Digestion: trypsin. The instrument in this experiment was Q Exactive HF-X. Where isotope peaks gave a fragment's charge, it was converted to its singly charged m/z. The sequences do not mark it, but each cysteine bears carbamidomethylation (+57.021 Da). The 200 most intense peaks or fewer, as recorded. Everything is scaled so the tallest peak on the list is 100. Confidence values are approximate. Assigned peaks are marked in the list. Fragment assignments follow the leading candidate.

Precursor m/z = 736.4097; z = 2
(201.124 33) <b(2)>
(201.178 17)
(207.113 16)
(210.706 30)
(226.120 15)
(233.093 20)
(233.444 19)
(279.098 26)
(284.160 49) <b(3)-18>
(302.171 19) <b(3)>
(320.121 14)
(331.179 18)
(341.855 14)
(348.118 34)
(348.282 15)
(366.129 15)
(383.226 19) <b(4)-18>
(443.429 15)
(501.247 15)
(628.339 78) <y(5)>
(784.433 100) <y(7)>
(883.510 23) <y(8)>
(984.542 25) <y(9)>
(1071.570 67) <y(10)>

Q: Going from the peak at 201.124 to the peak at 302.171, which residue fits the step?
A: The gap equals 101.047 and corresponds to threonine (T), which has a residue mass of 101.048.

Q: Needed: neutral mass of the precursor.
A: 1470.805 Da. Working: subtract the proton mass 1.00728 from the m/z, then multiply by 2.

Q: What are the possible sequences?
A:
1. SLTVSTVGVPDQIR, 0.99

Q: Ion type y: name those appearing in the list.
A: y5, y7, y8, y9 and y10.

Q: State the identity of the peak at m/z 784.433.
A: The peak at m/z 784.433 comes from y(7), that is, the last 7 residues (GVPDQIR), charge 1+.